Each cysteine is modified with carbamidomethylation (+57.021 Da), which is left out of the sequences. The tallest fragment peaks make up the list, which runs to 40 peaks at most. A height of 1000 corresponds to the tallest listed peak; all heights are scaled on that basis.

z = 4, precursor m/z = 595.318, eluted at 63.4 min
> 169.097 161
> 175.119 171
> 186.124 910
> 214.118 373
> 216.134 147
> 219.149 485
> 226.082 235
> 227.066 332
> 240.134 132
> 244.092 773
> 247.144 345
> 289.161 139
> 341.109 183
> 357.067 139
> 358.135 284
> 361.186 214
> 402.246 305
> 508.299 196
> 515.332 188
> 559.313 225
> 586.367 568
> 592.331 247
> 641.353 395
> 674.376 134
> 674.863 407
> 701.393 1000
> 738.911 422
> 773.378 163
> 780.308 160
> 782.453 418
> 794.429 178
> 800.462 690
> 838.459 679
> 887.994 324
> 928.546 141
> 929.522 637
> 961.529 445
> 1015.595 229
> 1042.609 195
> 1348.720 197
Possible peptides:
- DQNVFVAQKGFESKVDAILNR, near certain, 99%
Chemical formula: C105H168N30O33
Theoretical neutral mass: 2377.2390 Da
Source protein: Collagen alpha-3(VI) chain (COL6A3, P12111)
Protein positions: 1848-1868
Protein's organism: Homo sapiens
Order taken from the database: D1-Q2, A7-Q8, G10-E12, S13-K14
Assignments: 175.119 [y1], 186.124 [int. KG], 214.118 [int. NV], 216.134 [int. SK], 219.149 [int. VF-CO], 226.082 [b2-H2O], 227.066 [b2-NH3], 244.092 [b2], 247.144 [int. VF], 289.161 [y2], 341.109 [b3-NH3], 358.135 [b3], 361.186 [int. NVF], 402.246 [y3], 508.299 [y9++], 515.332 [y4], 559.313 [y15+++], 586.367 [y5], 592.331 [y16+++], 641.353 [y17+++], 674.376 [y18+++], 674.863 [y12++], 701.393 [y6], 738.911 [y13++], 782.453 [y7-H2O], 794.429 [y14-NH3++], 800.462 [y7], 838.459 [y15++], 887.994 [y16++], 961.529 [y17++], 1015.595 [y9], 1348.720 [y12]

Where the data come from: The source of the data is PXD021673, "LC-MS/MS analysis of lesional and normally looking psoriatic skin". The sample was sourced from Homo sapiens. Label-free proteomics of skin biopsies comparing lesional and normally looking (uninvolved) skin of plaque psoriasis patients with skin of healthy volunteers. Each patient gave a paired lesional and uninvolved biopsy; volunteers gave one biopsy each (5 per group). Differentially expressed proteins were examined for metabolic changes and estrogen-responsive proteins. Conditions of this sample: material: healthy skin; clinical group: healthy volunteer. The protease used was trypsin. Instrument: Q Exactive, HCD.